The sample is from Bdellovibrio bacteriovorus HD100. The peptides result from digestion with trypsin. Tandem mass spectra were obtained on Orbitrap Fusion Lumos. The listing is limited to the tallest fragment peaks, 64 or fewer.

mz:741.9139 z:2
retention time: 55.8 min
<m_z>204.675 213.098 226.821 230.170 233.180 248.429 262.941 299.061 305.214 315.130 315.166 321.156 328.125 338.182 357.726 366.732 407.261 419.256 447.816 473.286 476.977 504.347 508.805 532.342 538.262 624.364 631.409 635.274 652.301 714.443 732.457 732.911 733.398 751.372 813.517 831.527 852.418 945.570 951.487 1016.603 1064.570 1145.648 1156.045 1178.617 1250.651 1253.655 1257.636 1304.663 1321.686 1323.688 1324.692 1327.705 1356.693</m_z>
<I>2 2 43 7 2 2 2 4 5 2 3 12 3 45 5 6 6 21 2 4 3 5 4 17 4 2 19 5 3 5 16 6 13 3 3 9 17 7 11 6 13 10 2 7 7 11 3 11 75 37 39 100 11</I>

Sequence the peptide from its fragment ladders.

The precursor has m/z 741.9139 and charge 2+, which gives a neutral mass of 1481.813 Da.

The y ladder begins at 19.018 (water plus a proton) and is read from the C-terminus:
y2 338.182: +319.164 = a gap that fits R + Y (order open)
y4 538.262: +200.080 = a gap that fits A + E, or C + P (order open)
y5 652.301: +114.039 = N
y6 751.372: +99.071 = V
y7 852.418: +101.046 = T
y8 951.487: +99.069 = V
y9 1064.570: +113.083 = L/I
From the last y ion up to MH+: 418.25 = N with the terminal +304.21

We read the b series from the N-terminus, starting from a proton (1.007):
b1 419.256: +418.249 = N with the terminal +304.21
b2 532.342: +113.086 = L/I
b3 631.409: +99.067 = V
b4 732.457: +101.048 = T
b5 831.527: +99.070 = V
b6 945.570: +114.043 = N
b7 1016.603: +71.033 = A
b8 1145.648: +129.045 = E
The whole peptide (MH+ - H2O) lies 319.16 above the last b ion, matching a gap that fits R + Y (order open)

Partial sequence: (+304.21)-NLVTVNAE[319.164]. L = Leu or Ile.

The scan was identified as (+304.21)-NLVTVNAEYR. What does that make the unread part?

YR accounts for the 319.164 gap (calc. 319.164).
The peptide's calculated mass is 1481.816 Da.

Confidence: near certain
Fragment matches: y2 (338.182); y4 (538.262); y5 (652.301); y6 (751.372); y7 (852.418); y8 (951.487); y9 (1064.570); b1 (419.256); b2 (532.342); b3 (631.409); b4 (732.457); b5 (831.527); b6 (945.570); b7 (1016.603); b8 (1145.648); y2-NH3 (321.156); y5-NH3 (635.274); b4-H2O (714.443); b5-H2O (813.517); a2 (504.347); parent-H2O++ (732.911); parent-NH3++ (733.398); internal NAE (315.130); internal TVN (315.166); whole tag (305.214)